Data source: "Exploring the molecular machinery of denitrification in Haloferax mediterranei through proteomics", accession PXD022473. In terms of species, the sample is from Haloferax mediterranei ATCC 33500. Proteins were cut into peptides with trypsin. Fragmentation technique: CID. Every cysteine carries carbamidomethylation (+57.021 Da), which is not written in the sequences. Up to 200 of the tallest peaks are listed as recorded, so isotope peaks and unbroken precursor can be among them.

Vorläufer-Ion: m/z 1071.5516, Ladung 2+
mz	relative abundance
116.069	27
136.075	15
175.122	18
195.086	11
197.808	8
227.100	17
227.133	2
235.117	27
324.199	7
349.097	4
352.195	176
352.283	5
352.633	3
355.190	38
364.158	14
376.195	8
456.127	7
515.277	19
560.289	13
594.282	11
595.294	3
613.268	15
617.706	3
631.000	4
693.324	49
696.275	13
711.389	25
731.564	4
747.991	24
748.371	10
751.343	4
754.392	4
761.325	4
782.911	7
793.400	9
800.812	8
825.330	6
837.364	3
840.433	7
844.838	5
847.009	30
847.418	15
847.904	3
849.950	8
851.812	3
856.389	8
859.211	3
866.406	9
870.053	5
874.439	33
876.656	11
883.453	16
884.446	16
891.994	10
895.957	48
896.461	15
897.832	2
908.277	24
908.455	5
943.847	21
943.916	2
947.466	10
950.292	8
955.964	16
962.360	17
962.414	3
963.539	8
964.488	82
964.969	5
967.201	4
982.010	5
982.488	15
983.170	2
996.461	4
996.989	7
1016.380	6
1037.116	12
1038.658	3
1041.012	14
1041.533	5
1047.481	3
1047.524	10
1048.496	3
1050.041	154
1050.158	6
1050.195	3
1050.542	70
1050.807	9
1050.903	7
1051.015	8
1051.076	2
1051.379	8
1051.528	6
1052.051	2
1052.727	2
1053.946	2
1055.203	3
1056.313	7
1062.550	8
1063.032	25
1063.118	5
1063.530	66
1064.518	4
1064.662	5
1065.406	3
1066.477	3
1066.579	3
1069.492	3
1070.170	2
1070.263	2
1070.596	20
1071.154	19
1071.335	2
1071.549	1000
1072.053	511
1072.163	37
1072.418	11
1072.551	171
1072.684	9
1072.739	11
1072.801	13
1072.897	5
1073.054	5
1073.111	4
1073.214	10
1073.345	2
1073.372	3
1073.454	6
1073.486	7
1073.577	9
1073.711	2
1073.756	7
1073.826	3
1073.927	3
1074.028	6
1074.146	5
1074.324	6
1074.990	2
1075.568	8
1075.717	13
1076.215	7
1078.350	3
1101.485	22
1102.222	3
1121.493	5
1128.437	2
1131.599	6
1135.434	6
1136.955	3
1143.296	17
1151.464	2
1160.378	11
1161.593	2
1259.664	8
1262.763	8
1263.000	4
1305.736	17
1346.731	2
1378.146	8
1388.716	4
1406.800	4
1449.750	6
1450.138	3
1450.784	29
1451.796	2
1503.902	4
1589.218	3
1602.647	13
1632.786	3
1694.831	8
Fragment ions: -
Putative peptide: not identified